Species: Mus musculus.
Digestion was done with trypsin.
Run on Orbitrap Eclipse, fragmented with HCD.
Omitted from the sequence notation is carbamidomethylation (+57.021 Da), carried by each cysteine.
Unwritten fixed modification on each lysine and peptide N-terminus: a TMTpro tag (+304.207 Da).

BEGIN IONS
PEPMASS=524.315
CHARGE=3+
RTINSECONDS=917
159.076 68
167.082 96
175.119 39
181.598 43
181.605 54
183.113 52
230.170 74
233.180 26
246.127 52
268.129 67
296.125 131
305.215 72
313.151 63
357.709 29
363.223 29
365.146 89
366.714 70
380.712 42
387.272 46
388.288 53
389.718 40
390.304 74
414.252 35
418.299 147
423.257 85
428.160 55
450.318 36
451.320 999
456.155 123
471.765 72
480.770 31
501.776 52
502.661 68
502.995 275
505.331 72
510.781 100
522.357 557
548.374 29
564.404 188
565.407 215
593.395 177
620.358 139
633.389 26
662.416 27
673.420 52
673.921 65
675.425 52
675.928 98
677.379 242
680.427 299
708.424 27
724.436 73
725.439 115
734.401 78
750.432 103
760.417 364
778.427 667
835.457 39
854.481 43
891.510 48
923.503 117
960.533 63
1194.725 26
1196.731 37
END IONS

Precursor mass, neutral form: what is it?
First m/z − 1.00728, then × 3: 1569.923 Da.

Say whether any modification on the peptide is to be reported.
No, none.

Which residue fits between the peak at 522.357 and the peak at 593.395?
Peak-to-peak difference 71.038; matches alanine (A), residue mass 71.037.

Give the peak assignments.
451.32 (y1 +K); 522.36 (y2 +A); 593.40 (y3 +A); 680.43 (y4 +S); 418.30 (b1 +I); 505.33 (b2 +S); 620.36 (b3 +D); 677.38 (b4 +G); 778.43 (b5 +T); 891.51 (b6 +I); 662.42 (y4-18); 760.42 (b5-18); 960.53 (b7-18); 390.30 (a1); 750.43 (a5); 159.08 (internal GT); 305.22 (cleaved tag)

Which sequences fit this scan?
ISDGTISAAK 99%

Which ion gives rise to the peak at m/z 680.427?
m/z 680.427 is labelled y4, which refers to the last 4 residues (SAAK), charge 1+.

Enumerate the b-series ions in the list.
b1, b2, b3, b4, b5 and b6.